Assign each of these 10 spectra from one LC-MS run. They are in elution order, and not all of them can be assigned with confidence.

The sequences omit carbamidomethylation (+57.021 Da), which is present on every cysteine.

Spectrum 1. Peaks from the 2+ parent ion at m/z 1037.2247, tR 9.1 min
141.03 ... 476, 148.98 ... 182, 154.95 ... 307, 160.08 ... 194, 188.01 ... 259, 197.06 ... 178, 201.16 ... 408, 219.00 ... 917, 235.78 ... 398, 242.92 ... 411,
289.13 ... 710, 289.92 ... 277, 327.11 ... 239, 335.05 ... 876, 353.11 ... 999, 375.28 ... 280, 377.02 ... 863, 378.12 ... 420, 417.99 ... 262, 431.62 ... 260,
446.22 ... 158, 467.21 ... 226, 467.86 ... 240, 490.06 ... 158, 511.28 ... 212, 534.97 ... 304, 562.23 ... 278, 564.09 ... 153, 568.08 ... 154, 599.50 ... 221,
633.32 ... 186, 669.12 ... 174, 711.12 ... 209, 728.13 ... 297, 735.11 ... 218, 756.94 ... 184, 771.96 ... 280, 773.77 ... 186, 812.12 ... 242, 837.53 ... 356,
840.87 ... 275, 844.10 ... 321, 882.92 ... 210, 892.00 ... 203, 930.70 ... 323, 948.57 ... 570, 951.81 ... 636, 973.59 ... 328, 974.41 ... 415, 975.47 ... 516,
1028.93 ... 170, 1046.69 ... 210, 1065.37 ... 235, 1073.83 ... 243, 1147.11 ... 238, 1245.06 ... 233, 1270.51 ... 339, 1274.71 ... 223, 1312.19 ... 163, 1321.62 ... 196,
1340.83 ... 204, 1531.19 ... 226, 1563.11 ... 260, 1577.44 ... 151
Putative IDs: unidentified
Observed mass: 2072.435 Da

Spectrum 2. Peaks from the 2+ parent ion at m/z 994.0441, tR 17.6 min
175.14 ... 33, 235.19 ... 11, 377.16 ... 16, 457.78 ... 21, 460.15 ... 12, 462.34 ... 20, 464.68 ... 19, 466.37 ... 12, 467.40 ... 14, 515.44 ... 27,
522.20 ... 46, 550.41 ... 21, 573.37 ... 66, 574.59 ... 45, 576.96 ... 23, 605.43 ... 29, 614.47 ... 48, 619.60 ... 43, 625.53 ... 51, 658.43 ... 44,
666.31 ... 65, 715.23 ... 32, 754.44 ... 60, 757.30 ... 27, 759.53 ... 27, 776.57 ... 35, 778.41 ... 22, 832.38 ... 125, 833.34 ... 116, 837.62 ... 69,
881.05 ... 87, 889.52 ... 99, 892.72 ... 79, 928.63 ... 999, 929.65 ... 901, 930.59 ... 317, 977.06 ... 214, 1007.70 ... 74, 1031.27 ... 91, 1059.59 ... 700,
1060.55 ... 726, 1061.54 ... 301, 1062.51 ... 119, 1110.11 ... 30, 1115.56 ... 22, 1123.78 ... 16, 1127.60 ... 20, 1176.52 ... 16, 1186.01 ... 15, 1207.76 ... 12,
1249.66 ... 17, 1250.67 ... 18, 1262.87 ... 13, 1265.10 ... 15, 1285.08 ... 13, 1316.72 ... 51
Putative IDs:
- DRVLKLM(ox)GELHELVYR (confidence 45%)
Observed mass: 1986.074 Da
Ions assigned: 175.14 is y(1), 550.41 is y(4), 1115.56 is y(9)

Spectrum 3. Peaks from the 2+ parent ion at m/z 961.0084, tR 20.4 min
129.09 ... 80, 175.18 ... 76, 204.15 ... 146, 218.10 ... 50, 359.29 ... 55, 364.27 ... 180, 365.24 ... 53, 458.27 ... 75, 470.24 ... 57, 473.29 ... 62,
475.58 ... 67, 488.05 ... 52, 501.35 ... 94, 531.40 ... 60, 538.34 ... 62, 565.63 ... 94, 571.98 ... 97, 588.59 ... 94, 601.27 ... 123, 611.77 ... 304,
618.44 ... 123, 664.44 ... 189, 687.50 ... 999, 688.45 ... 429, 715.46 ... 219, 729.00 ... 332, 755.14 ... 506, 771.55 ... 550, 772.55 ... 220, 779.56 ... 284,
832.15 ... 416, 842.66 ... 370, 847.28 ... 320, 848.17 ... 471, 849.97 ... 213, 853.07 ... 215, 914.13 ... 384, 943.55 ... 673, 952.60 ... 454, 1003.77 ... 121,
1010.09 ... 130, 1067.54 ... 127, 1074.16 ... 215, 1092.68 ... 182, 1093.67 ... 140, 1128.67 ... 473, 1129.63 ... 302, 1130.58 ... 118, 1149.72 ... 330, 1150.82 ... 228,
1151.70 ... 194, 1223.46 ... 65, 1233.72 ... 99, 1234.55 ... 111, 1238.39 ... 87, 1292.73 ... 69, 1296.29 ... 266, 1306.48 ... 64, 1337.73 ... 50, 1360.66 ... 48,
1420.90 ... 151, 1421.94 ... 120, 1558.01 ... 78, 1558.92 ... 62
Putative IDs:
- LIHHGATVTYSTAVSAHR (confidence 75%)
Observed mass: 1920.002 Da
Ions assigned: 175.18 is y(1), 364.27 is b(3), 470.24 is y(4), 473.29 is a(4), 501.35 is b(4), 601.27 is a(6), 779.56 is y(15)++, 848.17 is y(16)++, 1092.68 is y(10), 1292.73 is y(12), 1420.90 is y(14), 1421.94 is y(14) iso1, 1558.01 is y(15), 1558.92 is y(15) iso1

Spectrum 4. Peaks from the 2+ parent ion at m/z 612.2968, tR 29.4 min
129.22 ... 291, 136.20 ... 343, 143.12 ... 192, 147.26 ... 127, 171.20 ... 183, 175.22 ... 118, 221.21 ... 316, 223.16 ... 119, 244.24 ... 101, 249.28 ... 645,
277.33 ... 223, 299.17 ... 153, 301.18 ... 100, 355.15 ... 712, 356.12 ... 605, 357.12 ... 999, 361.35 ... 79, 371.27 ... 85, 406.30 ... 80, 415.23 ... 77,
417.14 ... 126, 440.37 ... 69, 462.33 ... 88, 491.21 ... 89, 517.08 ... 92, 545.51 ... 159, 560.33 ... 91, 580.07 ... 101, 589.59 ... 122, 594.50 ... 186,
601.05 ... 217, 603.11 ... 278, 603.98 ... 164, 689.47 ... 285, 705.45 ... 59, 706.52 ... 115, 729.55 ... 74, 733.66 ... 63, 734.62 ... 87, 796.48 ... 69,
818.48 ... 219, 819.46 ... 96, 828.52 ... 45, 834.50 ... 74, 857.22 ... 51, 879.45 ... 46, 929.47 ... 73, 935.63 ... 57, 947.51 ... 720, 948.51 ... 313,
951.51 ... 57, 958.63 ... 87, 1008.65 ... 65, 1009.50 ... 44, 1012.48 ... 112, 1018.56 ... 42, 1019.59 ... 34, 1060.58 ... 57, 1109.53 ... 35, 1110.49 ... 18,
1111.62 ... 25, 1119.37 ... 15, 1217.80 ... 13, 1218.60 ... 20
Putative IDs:
- YIEEGGLTGER (confidence 80%)
Observed mass: 1222.579 Da
Ions assigned: 175.22 is y(1), 249.28 is a(2), 277.33 is b(2), 361.35 is y(3), 406.30 is b(3), 462.33 is y(4), 689.47 is y(7), 818.48 is y(8), 819.46 is y(8) iso1, 929.47 is y(9)-H2O, 947.51 is y(9), 948.51 is y(9) iso1, 1060.58 is y(10)

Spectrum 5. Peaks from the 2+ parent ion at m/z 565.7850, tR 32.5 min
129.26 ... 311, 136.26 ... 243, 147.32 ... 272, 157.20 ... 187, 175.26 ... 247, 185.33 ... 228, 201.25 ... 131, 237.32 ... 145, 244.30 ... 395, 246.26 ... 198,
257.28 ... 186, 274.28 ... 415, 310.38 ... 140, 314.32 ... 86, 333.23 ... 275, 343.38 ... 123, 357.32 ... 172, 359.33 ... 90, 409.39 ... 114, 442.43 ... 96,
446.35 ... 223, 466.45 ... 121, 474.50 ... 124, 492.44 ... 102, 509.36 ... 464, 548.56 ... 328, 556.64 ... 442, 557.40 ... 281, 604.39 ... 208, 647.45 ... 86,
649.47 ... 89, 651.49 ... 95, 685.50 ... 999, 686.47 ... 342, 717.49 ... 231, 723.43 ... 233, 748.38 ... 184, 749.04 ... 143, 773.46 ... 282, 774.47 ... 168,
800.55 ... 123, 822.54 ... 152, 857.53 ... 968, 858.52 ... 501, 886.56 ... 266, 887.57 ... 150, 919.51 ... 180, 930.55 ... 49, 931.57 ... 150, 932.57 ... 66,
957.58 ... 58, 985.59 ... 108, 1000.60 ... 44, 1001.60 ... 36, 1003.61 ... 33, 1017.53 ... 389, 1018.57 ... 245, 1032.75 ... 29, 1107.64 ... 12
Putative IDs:
- ICGDPNSVLR (confidence 90%)
Theoretical neutral mass: 1129.5550 Da | Share of listed intensity explained: 47% | Observed mass: 1129.555 Da | Order not shown by the fragments: P5-N6, S7-L9
Ions assigned: 157.20 is y(1)-H2O, 175.26 is y(1), 246.26 is a(2), 274.28 is b(2), 343.38 is y(6)++, 446.35 is b(4), 474.50 is y(4), 509.36 is y(9)++, 556.64 is p-H2O++, 685.50 is y(6), 686.47 is y(6) iso1, 800.55 is y(7), 857.53 is y(8), 858.52 is y(8) iso1, 1000.60 is y(9)-NH3, 1017.53 is y(9), 1018.57 is y(9) iso1

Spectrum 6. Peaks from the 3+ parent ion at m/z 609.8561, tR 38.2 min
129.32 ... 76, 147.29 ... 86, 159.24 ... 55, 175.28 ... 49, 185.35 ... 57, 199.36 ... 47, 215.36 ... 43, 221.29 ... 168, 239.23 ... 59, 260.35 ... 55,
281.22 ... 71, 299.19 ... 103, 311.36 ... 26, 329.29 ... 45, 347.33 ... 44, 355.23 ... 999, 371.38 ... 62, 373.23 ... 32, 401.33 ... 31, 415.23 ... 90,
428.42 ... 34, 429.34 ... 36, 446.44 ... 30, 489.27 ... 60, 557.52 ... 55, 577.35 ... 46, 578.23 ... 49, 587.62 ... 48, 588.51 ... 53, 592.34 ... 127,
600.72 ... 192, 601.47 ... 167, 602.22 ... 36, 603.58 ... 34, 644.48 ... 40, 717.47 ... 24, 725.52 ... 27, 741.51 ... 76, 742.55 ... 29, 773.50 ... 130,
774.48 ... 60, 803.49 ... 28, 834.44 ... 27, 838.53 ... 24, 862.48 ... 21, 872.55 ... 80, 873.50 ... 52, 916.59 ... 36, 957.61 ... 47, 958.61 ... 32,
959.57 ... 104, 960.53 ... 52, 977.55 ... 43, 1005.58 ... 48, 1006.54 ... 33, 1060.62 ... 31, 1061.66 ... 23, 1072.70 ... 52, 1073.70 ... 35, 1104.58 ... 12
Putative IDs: unidentified
Observed mass: 1826.546 Da

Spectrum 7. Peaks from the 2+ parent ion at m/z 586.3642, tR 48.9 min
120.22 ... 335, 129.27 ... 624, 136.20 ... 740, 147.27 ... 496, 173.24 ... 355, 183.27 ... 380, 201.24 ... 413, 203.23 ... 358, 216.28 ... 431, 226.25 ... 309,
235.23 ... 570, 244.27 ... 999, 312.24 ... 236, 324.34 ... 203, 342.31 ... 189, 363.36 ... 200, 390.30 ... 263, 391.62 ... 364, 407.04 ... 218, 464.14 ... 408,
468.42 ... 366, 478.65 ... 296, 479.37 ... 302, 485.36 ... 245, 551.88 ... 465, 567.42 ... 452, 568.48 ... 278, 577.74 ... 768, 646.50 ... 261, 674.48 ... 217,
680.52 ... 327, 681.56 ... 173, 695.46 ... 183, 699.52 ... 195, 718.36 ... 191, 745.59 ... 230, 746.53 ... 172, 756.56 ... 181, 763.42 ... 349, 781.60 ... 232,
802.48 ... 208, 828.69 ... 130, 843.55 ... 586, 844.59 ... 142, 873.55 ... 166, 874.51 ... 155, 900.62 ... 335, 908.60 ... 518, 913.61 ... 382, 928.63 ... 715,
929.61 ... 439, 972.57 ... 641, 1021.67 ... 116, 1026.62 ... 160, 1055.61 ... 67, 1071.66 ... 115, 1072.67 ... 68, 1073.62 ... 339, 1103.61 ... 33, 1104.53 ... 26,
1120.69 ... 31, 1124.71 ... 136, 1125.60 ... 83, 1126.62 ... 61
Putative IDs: not identified
Observed mass: 1170.714 Da

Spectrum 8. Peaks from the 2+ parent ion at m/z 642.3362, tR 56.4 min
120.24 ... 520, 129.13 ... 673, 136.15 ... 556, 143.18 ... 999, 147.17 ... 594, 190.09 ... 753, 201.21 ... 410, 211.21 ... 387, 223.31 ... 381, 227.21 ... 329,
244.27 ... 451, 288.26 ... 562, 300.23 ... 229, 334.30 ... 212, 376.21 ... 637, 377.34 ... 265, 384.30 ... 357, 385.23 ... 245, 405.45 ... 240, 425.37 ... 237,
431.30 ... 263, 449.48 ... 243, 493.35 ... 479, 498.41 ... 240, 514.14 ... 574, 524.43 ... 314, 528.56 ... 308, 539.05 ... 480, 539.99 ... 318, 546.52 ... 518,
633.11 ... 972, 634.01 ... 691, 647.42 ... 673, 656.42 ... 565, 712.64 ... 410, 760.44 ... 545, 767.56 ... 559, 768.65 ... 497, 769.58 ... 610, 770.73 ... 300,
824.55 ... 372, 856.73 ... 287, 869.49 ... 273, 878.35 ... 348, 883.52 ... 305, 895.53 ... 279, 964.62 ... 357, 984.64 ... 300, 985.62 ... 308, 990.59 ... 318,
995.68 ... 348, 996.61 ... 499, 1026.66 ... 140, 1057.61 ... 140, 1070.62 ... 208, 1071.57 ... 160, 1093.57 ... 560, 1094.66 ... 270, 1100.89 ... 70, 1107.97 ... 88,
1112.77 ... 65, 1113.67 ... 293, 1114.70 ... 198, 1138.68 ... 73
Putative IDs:
- GIETNLYAQFK (confidence 95%)
Theoretical neutral mass: 1282.6558 Da | Share of listed intensity explained: 33% | Observed mass: 1282.658 Da | Order not shown by the fragments: G1-I2, A8-Q9
Ions assigned: 120.24 is imm(F), 129.13 is y(1)-H2O, 136.15 is imm(Y), 143.18 is a(2), 147.17 is y(1), 300.23 is b(3), 493.35 is y(4), 498.41 is b(5)-NH3, 633.11 is p-H2O++, 656.42 is y(5), 769.58 is y(6), 770.73 is y(6) iso1, 883.52 is y(7), 984.64 is y(8), 990.59 is b(9), 1113.67 is y(9), 1114.70 is y(9) iso1

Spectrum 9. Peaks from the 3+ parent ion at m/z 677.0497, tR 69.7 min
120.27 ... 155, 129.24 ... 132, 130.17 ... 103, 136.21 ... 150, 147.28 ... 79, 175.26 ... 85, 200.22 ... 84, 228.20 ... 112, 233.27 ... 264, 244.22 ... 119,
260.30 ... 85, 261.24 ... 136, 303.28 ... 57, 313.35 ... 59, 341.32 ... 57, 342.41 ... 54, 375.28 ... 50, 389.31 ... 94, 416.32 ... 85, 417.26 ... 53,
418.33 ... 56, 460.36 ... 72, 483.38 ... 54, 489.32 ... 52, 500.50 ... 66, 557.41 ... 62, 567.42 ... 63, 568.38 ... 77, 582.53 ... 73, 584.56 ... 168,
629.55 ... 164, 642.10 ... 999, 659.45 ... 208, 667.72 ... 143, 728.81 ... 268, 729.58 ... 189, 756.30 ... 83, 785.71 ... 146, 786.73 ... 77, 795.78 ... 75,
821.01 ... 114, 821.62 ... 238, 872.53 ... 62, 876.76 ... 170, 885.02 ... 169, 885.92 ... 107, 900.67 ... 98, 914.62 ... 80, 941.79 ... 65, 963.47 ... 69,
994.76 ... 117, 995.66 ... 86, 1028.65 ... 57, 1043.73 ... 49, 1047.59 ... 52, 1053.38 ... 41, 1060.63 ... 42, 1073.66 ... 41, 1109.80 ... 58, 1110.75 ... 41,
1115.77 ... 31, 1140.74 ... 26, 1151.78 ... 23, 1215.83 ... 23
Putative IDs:
- FLQAIGLATDVKLPSEAQK (confidence 99%)
Theoretical neutral mass: 2028.1255 Da | Share of listed intensity explained: 32% | Observed mass: 2028.127 Da | Order not shown by the fragments: G6-A8, T9-D10, P14-Q18
Ions assigned: 120.27 is imm(F), 129.24 is y(1)-H2O, 147.28 is y(1), 233.27 is a(2), 261.24 is b(2), 389.31 is b(3), 460.36 is b(4), 500.50 is y(9)++, 629.55 is b(12)++, 659.45 is y(6), 728.81 is y(14)++, 785.71 is y(15)++, 821.01 is y(16)++, 885.02 is y(17)++, 900.67 is y(8), 941.79 is y(18)++, 1215.83 is y(11)

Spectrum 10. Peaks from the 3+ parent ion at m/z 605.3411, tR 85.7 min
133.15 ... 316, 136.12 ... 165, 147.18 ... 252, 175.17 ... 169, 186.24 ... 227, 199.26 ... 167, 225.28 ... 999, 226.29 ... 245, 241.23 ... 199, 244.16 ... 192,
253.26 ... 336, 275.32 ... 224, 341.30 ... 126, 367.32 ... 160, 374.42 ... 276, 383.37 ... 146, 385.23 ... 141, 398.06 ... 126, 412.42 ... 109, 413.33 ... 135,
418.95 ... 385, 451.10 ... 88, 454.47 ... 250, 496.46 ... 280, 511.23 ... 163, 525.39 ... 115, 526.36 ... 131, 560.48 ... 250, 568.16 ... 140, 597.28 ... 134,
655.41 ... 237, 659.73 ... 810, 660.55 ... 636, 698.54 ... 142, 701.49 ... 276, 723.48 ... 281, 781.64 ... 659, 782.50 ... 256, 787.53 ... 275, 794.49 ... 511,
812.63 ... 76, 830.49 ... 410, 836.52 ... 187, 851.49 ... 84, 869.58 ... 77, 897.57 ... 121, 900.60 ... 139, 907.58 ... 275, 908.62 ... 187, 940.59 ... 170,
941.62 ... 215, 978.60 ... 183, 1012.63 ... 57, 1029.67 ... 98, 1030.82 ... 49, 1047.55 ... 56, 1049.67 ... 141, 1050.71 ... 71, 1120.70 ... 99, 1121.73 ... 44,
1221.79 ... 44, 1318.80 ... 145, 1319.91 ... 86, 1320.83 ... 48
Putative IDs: no peptide assigned
Observed mass: 1813.001 Da

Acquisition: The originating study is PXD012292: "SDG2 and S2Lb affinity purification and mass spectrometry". The biological source of the sample is Arabidopsis thaliana. Conditions of this sample: material: seedlings; time: 10 days old. Digested with trypsin. The instrument was Orbitrap Fusion. MS2 resolution: low (0.5 m/z tolerance).